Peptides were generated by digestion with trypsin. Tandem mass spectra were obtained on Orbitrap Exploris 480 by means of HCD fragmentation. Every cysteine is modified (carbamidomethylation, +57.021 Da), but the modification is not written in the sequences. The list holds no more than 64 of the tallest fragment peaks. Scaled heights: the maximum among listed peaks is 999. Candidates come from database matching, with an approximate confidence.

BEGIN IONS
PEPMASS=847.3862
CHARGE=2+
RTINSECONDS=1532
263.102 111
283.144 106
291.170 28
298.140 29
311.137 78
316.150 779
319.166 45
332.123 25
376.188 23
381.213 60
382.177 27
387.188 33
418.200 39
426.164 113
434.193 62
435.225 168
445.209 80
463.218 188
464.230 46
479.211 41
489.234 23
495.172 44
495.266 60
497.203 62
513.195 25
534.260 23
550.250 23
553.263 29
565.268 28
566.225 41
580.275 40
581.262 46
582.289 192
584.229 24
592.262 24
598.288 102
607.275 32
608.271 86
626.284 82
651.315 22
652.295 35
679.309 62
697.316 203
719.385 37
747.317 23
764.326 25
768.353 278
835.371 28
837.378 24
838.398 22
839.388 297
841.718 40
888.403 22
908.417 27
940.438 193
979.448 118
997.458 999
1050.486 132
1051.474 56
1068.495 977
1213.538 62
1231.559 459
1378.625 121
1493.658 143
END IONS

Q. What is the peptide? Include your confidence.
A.
1. SLDFYAGTAADSNFSK	almost certain

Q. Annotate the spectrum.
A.
  263.10 int DF
  283.14 int FY-CO
  298.14 b3-H2O
  311.14 int FY
  316.15 b3
  376.19 int LDF
  381.21 y3
  382.18 int FYA
  426.16 int DFY
  435.23 a4
  445.21 b4-H2O
  463.22 b4
  497.20 int DFYA
  582.29 y5
  598.29 a5
  607.28 y12-H2O^2+
  608.27 b5-H2O
  626.28 b5
  679.31 b6-H2O
  697.32 b6
  768.35 y7
  837.38 b8-H2O
  839.39 y8
  908.42 b9-H2O
  940.44 y9
  979.45 b10-H2O
  997.46 b10
  1050.49 y11-H2O
  1051.47 y11-NH3
  1068.50 y11
  1213.54 y12-H2O
  1231.56 y12
  1378.63 y13
  1493.66 y14

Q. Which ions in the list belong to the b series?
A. b3, b4, b5, b6 and b10.

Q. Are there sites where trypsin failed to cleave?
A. None present.